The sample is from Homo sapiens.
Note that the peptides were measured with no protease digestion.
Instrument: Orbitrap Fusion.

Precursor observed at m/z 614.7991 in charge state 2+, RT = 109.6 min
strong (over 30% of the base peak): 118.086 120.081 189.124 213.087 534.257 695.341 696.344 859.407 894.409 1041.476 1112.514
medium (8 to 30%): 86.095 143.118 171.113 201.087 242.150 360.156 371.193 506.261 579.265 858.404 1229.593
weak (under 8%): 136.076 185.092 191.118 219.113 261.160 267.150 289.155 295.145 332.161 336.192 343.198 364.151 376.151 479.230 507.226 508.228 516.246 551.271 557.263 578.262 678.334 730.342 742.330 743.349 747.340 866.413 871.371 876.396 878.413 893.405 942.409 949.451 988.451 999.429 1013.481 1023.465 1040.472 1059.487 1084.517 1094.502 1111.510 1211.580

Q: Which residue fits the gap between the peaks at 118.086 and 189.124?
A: Between the peaks lies a gap of 71.038, matching alanine (A), for which the residue mass is 71.037.

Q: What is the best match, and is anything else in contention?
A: {"GLAEYPDFFAV": "almost certain, 99%"}

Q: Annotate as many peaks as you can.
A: imm(F) (120.081); y2 (189.124); y1 (118.086); b5 (534.257); y6 (695.341); a2 (143.118); b2 (171.113); b4 (371.193); int. PDF (360.156); b3 (242.150); y7 (858.404); a5 (506.261); imm(L/I) (86.095); b8 (893.405); imm(Y) (136.076); b9 (1040.472); int. AEY (364.151); int. PDFFA (578.262); int. YPD (376.151); int. PDFF (507.226); a4 (343.198); y3 (336.192); b5-H2O (516.246); b10 (1111.510)

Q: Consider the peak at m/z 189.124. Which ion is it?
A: That peak, m/z 189.124, is y2: the last 2 residues (AV), charge 1+.

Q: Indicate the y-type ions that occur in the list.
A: y1, y2, y3, y6 and y7.

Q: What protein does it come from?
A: Cationic amino acid transporter 2 (SLC7A2, P52569), residues 160 to 170.